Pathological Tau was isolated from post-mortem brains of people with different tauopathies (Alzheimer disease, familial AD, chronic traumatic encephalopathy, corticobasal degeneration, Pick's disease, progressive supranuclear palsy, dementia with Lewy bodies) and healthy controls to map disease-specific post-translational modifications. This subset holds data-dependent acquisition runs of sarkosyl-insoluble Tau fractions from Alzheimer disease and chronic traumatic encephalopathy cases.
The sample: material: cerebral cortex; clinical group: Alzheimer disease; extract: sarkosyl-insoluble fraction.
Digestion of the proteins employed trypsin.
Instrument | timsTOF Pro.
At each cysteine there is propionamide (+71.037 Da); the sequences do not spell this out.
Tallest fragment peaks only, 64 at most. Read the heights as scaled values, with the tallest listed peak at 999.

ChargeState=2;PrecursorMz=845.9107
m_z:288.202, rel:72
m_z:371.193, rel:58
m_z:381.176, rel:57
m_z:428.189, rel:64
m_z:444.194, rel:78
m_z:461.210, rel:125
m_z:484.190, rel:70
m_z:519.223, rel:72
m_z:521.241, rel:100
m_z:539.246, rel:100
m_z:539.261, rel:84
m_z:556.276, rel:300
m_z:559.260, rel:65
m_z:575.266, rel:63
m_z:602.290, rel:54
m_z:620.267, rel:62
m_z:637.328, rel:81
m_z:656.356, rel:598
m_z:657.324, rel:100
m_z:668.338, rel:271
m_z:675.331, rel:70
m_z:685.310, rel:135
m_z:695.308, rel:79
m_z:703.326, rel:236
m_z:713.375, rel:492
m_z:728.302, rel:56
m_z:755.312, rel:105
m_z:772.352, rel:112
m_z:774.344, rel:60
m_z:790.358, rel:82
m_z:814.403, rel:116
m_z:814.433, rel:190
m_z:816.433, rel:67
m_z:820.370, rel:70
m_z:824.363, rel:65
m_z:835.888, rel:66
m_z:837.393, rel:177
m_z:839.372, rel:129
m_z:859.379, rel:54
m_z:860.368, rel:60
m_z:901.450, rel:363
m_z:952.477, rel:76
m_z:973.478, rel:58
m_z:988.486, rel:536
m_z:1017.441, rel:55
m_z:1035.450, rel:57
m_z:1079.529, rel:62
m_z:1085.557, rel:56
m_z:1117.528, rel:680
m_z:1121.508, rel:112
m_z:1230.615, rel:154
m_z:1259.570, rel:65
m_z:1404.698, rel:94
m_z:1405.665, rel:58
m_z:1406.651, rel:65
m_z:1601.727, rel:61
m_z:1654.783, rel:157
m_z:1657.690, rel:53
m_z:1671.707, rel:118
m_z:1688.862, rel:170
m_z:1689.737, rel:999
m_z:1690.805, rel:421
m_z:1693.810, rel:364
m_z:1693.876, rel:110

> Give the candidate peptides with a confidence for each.
  ASQSSLESSTGPPCIR, 0.99

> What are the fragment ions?
288.202  y(2)
556.276  b(6)-18
559.260  y(10)(2+)
656.356  y(5)
675.331  a(7)
685.310  b(7)-18
703.326  b(7)
713.375  y(6)
772.352  b(8)-18
790.358  b(8)
814.433  y(7)
837.393  parent-17(2+)
859.379  b(9)-18
860.368  b(9)-17
901.450  y(8)
988.486  y(9)
1017.441  b(11)-18
1035.450  b(11)
1117.528  y(10)
1230.615  y(11)
1404.698  y(13)
1601.727  y(15)-18
1690.805  parent

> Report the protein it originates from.
Regulating synaptic membrane exocytosis protein 1 (RIMS1, Q86UR5), residues 1676 to 1691.

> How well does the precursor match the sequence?
Calculation gives m/z 845.9069, hence an error of +4.5 ppm.